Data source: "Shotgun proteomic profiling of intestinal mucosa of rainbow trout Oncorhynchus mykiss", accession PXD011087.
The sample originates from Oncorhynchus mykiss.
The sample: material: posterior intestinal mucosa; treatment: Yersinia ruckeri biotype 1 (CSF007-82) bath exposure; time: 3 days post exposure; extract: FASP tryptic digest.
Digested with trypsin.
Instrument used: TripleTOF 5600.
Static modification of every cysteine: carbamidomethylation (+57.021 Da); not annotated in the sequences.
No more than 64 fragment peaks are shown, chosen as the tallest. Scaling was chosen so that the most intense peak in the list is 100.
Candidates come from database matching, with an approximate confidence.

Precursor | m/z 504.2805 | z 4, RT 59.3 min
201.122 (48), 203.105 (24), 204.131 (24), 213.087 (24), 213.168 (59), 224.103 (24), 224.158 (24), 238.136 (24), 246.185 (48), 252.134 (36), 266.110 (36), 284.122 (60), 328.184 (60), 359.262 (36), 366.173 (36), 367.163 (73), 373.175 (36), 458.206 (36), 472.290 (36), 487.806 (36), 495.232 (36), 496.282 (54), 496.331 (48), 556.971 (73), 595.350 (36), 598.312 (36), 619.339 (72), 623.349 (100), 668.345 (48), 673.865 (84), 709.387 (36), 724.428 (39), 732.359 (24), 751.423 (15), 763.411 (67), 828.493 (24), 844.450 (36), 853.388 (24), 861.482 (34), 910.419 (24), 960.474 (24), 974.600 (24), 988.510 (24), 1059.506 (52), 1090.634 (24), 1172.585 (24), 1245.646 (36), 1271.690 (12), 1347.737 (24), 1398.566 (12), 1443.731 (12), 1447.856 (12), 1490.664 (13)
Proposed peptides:
1) VIDPATATGVDLHDIHIVK | confident
Molecular formula: C90H148N24O28; Matched intensity: 36%; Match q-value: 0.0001; Precursor neutral mass: 2013.093 Da
Peaks accounted for:
623.349	y11²⁺
673.865	y12²⁺
284.122	int(DPA)
328.184	b3
496.282	b5
246.185	y2
496.331	y4
668.345	b7
724.428	y6
359.262	y3
709.387	y13²⁺
366.173	int(DLH)
844.450	y7-NH3
861.482	y7